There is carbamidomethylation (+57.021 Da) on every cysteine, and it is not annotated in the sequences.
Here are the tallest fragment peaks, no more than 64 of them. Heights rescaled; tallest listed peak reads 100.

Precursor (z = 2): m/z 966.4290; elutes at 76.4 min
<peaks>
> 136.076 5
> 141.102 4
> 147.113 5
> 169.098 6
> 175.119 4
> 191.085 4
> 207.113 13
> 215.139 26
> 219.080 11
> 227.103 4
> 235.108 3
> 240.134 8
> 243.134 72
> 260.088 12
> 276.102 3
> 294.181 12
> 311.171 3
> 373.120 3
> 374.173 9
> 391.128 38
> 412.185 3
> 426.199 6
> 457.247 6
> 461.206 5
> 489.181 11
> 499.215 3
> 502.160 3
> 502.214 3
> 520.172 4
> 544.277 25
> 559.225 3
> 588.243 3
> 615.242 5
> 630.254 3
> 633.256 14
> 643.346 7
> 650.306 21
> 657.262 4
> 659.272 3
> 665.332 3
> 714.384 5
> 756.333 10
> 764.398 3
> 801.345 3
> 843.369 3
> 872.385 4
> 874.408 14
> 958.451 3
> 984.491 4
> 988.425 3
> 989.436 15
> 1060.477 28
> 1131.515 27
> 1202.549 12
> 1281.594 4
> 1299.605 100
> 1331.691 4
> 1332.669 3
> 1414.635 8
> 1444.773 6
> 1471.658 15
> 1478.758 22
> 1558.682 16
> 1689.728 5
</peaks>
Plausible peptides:
1) LEMSGDPAAADCAVSYFK	firm, 99%
Modified residues: only the fixed ones; Calculated mass: 1930.8441 Da; Precursor error: -0.3 ppm; Matched intensity: 81%; Bonds covered: 16 of 17; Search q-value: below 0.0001
Matched peaks:
<peaks>
> 136.076 5 = Imm-Y
> 141.102 4 = PA-CO internal
> 147.113 5 = y1
> 169.098 6 = PA internal
> 175.119 4 = ?
> 191.085 4 = MS-CO internal
> 207.113 13 = ?
> 215.139 26 = a2
> 219.080 11 = MS internal
> 227.103 4 = ?
> 235.108 3 = ?
> 240.134 8 = PAA internal
> 243.134 72 = b2
> 260.088 12 = SGD internal
> 276.102 3 = MSG internal
> 294.181 12 = y2
> 311.171 3 = PAAA internal
> 373.120 3 = ?
> 374.173 9 = b3
> 391.128 38 = MSGD internal
> 412.185 3 = ?
> 426.199 6 = PAAAD internal
> 457.247 6 = y3
> 461.206 5 = b4
> 489.181 11 = ?
> 499.215 3 = ?
> 502.160 3 = ?
> 502.214 3 = ?
> 520.172 4 = ?
> 544.277 25 = y4
> 559.225 3 = ?
> 588.243 3 = ?
> 615.242 5 = b6-H2O
> 630.254 3 = ?
> 633.256 14 = b6
> 643.346 7 = y5
> 650.306 21 = y12²⁺
> 657.262 4 = ?
> 659.272 3 = ?
> 665.332 3 = ?
> 714.384 5 = y6
> 756.333 10 = ?
> 764.398 3 = ?
> 801.345 3 = b8
> 843.369 3 = ?
> 872.385 4 = b9
> 874.408 14 = y7
> 958.451 3 = ?
> 984.491 4 = ?
> 988.425 3 = ?
> 989.436 15 = y8
> 1060.477 28 = y9
> 1131.515 27 = y10
> 1202.549 12 = y11
> 1281.594 4 = y12-H2O
> 1299.605 100 = y12
> 1331.691 4 = ?
> 1332.669 3 = ?
> 1414.635 8 = y13
> 1444.773 6 = ?
> 1471.658 15 = y14
> 1478.758 22 = ?
> 1558.682 16 = y15
> 1689.728 5 = y16
</peaks>

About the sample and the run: Material from Methylocystis hydrogenophila was analysed. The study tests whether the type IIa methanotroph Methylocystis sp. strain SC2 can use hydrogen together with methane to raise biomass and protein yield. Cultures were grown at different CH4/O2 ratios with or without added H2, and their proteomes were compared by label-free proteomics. The sample: strain: SC2; material: cells. The proteins were cleaved with trypsin. MS instrument: Q Exactive.